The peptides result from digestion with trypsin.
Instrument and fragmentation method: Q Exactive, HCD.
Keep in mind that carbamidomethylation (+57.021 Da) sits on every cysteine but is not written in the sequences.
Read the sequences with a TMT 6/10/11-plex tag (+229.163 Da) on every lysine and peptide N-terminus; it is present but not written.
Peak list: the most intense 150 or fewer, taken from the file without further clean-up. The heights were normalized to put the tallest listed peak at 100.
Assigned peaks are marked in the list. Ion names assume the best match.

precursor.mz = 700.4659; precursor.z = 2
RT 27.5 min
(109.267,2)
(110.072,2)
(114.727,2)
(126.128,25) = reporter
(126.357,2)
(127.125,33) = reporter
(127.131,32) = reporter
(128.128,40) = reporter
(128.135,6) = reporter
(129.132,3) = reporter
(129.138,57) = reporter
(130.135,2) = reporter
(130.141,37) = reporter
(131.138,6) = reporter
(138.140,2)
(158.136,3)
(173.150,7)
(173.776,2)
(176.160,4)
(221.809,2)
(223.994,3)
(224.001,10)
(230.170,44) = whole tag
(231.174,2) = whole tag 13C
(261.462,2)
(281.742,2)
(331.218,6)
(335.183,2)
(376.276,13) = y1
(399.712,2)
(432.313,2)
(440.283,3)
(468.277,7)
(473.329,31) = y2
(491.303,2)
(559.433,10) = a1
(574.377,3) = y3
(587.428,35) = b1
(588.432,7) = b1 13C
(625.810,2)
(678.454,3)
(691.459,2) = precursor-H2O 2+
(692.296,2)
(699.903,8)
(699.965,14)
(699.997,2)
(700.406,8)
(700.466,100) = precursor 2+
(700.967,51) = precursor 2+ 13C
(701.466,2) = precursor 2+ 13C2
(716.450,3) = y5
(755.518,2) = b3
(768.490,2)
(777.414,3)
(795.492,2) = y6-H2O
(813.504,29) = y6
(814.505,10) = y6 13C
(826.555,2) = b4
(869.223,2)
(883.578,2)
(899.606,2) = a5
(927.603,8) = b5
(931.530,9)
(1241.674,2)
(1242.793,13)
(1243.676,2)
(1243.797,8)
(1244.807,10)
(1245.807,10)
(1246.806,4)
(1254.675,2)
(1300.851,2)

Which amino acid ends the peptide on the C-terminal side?
K (lysine).

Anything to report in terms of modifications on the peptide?
No, there is none to report.

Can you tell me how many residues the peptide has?
The peptide is 7 residues long.

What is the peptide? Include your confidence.
KPAATPK [99%]

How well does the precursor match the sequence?
The computed m/z is 700.4656; the error is therefore +0.4 ppm.

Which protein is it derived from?
Histone H1.0 (H1-0, P10922), residues 149 to 155 (other genes whose proteins hold it: 1).